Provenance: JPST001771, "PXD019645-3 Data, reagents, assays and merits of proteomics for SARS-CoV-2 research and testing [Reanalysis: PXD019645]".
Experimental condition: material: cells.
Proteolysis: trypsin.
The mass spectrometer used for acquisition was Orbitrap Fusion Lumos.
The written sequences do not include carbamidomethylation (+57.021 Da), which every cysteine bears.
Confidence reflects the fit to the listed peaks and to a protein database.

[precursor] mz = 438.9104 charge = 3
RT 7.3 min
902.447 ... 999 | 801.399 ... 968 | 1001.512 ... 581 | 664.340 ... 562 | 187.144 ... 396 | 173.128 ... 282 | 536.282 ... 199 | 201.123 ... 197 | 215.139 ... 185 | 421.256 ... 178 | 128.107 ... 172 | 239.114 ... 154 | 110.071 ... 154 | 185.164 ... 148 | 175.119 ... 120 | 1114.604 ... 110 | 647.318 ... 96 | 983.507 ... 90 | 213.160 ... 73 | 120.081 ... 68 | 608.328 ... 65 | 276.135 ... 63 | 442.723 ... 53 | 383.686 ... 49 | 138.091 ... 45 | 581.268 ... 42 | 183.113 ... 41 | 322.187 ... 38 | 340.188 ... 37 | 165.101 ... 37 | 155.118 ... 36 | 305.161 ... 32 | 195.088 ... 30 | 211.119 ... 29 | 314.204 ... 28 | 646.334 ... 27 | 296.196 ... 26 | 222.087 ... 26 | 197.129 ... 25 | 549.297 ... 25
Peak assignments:
H immonium	110.071
F immonium	120.081
a2	173.128
y1	175.119
b2-H2O	183.113
int IV-CO	185.164
int TI-CO	187.144
int TI-H2O	197.129
b2	201.123
int TH-CO	211.119
int IV	213.160
int TI	215.139
int TH	239.114
b3-H2O	296.196
y2-NH3	305.161
b3	314.204
y2	322.187
y3	421.256
y7-H2O²⁺	442.723
y4	536.282
y10²⁺	608.328
y5-H2O	646.334
y5-NH3	647.318
y5	664.340
y6	801.399
y7	902.447
y8-H2O	983.507
y8	1001.512
y9	1114.604
Proposed peptides:
1. VTIVTHQDVFR	99%
Modifications: none; Formula: C59H95N17O17; Theoretical neutral mass: 1313.7092 Da; Precursor error: +0.1 ppm; Bonds covered: 10 of 10; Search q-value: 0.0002